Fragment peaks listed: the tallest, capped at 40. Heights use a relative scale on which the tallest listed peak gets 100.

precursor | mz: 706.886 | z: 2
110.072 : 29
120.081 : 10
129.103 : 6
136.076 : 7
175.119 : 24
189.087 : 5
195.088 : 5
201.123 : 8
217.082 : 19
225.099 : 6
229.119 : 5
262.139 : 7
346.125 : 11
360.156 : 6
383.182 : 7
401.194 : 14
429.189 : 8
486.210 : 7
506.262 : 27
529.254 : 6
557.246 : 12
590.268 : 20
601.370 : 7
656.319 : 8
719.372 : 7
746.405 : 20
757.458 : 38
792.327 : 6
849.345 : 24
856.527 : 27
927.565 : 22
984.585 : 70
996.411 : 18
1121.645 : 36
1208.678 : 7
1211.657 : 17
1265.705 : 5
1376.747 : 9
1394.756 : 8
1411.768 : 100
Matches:
1. FGSHGAVGVALLER: 99%
PTMs: none
Chemical formula: C63H101N19O18
Monoisotopic mass: 1411.7572 Da
Explained intensity: 50%
Protein match: Methoxymalonate biosynthesis protein (SRIMR7_12715, A0ABY3YZ74)
Protein positions: 252-265
Protein's organism: Streptomyces rimosus
Neutral mass: 1411.757 Da
Fragment assignments: 110.072 [immonium H]; 120.081 [immonium F]; 175.119 [y1+]; 195.088 [internal-HG]; 225.099 [internal-SH]; 401.194 [a4+]; 429.189 [b4+]; 486.210 [b5+]; 529.254 [a6+]; 557.246 [b6+]; 601.370 [y5+]; 656.319 [b7+]; 757.458 [y7+]; 856.527 [y8+]; 927.565 [y9+]; 984.585 [y10+]; 1121.645 [y11+]; 1208.678 [y12+]; 1265.705 [y13+]

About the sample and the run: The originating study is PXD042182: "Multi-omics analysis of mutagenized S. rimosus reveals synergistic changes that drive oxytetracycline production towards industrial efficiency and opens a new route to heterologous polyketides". Organism: Streptomyces rimosus subsp. rimosus. Sample details: material: cells. The peptides result from digestion with trypsin. Mass spectrometer: Q Exactive HF. Fragment peaks have been charge-reduced to 1+ wherever their charge could be determined.